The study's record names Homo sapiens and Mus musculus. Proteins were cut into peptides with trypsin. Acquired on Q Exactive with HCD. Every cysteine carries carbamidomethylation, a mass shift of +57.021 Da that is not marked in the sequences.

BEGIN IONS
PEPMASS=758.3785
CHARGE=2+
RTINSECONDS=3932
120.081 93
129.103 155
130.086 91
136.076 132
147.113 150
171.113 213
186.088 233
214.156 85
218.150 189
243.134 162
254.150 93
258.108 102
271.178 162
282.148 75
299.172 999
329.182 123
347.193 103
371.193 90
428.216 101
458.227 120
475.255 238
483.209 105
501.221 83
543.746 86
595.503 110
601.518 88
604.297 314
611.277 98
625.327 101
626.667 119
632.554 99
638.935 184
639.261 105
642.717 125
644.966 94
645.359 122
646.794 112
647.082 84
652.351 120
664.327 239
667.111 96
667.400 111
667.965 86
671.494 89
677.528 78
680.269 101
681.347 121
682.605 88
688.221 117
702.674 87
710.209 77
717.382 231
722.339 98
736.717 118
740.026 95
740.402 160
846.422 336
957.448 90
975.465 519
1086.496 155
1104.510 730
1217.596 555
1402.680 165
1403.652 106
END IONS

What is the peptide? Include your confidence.
IGQLEEQ[Deamidated]LEQEAK
Probability correct: 0.90

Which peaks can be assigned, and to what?
147.11 y1 +K; 218.15 y2 +A; 347.19 y3 +E; 475.26 y4 +Q; 604.30 y5 +E; 717.38 y6 +L; 846.42 y7 +Q[Deamidated]; 975.47 y8 +E; 1104.51 y9 +E; 1217.60 y10 +L; 1402.68 y12 +GQ; 171.11 b2 +IG; 299.17 b3 +Q; 129.10 y1-H2O; 130.09 y1-NH3; 329.18 y3-H2O; 458.23 y4-NH3; 957.45 y8-H2O; 1086.50 y9-H2O; 543.75 y9-H2O++; 664.33 y11-H2O++; 282.15 b3-NH3; 271.18 a3; 186.09 int. GQ; 243.13 int. LE; 258.11 int. EQ; 371.19 int. QLE; 428.22 int. GQLE; 501.22 int. LEEQ[Deamidated]